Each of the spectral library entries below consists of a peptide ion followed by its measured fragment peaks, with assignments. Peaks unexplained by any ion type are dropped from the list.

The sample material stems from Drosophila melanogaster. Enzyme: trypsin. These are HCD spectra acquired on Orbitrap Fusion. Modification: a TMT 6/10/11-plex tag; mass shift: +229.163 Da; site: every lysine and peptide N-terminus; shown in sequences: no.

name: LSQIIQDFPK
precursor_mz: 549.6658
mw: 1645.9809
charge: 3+
mz: [120.081,198.087,216.098,230.170,237.167,242.149,244.092,315.259,343.254,357.176,376.275,391.161,402.290,412.275,423.239,430.286,473.328,530.349,540.334,558.344,602.386,620.396,643.433,654.402,671.428,735.423,756.516,784.512,845.471,846.453,863.481,912.570,1010.570,1027.597]
intensity: [209,15,19,210,175,38,102,28,83,56,332,11,12,26,15,101,999,93,65,828,17,184,176,15,751,131,25,187,28,48,91,24,12,162]
annotation: ["imm(F)","int(SQ-H2O)","int(SQ)","whole tag","y2^2","int(QI)","int(QD)","a1","b1","int(IQD)","y1","int(QDF)","a2","b2-H2O","y5-H2O^2","b2","y2","a3","b3-H2O","b3","y3-H2O","y3","a4","b4-NH3","b4","y4","a5","b5","y5-H2O","y5-NH3","y5","b6","b7-NH3","b7"]
Conf.: confident

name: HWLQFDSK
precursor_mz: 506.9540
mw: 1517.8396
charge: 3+
mz: [120.081,159.092,230.170,235.108,242.150,263.102,277.157,333.699,339.234,367.229,376.275,397.729,418.229,445.297,463.307,525.313,553.308,560.323,578.334,638.397,666.392,707.392,725.403,766.456,794.450,835.452,836.434,853.461]
intensity: [183,497,425,19,21,17,261,60,137,999,303,54,45,17,673,130,626,52,458,61,345,21,373,18,74,23,151,82]
annotation: ["imm(F)","imm(W)","whole tag","int(FD-CO)","int(LQ)","int(FD)","b2^2","b3^2","a1","b1","y1","b4^2","y5-H2O^2","y2-H2O","y2","a2","b2","y3-H2O","y3","a3","b3","y4-H2O","y4","a4","b4","y5-H2O","y5-NH3","y5"]
Conf.: confident

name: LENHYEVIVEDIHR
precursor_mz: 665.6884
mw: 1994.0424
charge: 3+
mz: [136.076,158.093,175.119,185.165,201.124,213.160,229.118,230.170,251.150,265.118,293.113,295.151,312.178,315.259,342.202,343.254,344.145,353.198,353.689,362.203,392.182,408.235,425.262,435.221,443.735,444.302,457.230,472.297,499.743,508.256,523.263,540.290,549.278,557.791,558.345,586.340,651.321,669.333,695.405,706.373,723.400,751.373,768.401,864.458,881.486,886.463,980.554,1015.506,1091.586,1109.596,1272.661]
intensity: [407,25,232,35,19,29,27,76,31,44,102,97,68,31,21,66,36,21,45,624,37,40,364,29,223,29,35,222,87,667,29,143,20,145,111,999,20,180,182,103,474,28,378,23,345,24,250,40,45,229,70]
annotation: ["imm(Y)","y1-NH3","y1","int(VI-CO)","int(EV-CO)","int(VI)","int(EV)","whole tag","int(IH)","int(YE-CO)","int(YE)","y2-NH3","y2","a1","int(EVI)","b1","int(VED)","b4-H2O^2","b4-NH3^2","b4^2","int(YEV)","y3-NH3","y3","b5-NH3^2","b5^2","a2","int(IVED)","b2","b6-NH3^2","b6^2","y4-NH3","y4","b7-NH3^2","b7^2","a3","b3","y5-H2O","y5","a4","b4-NH3","b4","y6-NH3","y6","y7-NH3","y7","b5","y8","b6","y9-H2O","y9","y10"]
Conf.: confident

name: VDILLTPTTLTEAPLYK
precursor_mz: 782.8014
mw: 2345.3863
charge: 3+
mz: [171.113,181.097,183.149,185.092,187.144,197.128,199.108,203.102,211.144,215.139,230.170,231.097,282.144,300.155,301.243,302.134,329.238,375.241,376.275,444.265,529.354,539.338,557.349,642.438,652.422,670.433,749.475,820.512,856.570,866.554,884.564,931.544,949.555,1050.602,1064.654,1065.657,1082.664,1083.668,1165.701,1183.712,1184.714]
intensity: [50,105,130,33,61,46,68,30,79,57,229,60,256,53,27,27,52,55,341,316,40,566,314,48,194,638,999,220,58,250,819,25,72,75,26,27,41,45,50,20,20]
annotation: ["int(TP-CO)","int(TP-H2O)","int(PL-CO)","int(TT-H2O)","int(LT-CO)","int(LT-H2O)","int(TP)","int(TT)","int(PL)","int(LT)","whole tag","int(TE)","int(TPT-H2O)","int(TPT)","a1","int(TEA)","b1","y4^2","y1","b2","a3","y2","b3","a4","y3","b4","y4","y5","a6","b6-H2O","b6","y6-H2O","y6","y7","b8-H2O","b8-H2O+i","b8","b8+i","b9-H2O","b9","b9+i"]
Conf.: confident

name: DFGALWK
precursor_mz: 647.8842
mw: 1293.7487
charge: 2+
mz: [120.081,159.092,230.170,276.134,345.197,376.275,464.270,492.265,549.287,562.355,592.329,620.324,638.876,675.439,705.413,733.408,746.476,803.497,891.492,919.488,950.566]
intensity: [31,46,999,12,163,199,44,46,121,140,69,194,15,61,44,172,27,61,23,46,74]
annotation: ["imm(F)","imm(W)","whole tag","int(FGA)","b1","y1","a2","b2","b3","y2","a4","b4","parent-H2O^2","y3","a5","b5","y4","y5","a6","b6","y6"]
Conf.: confident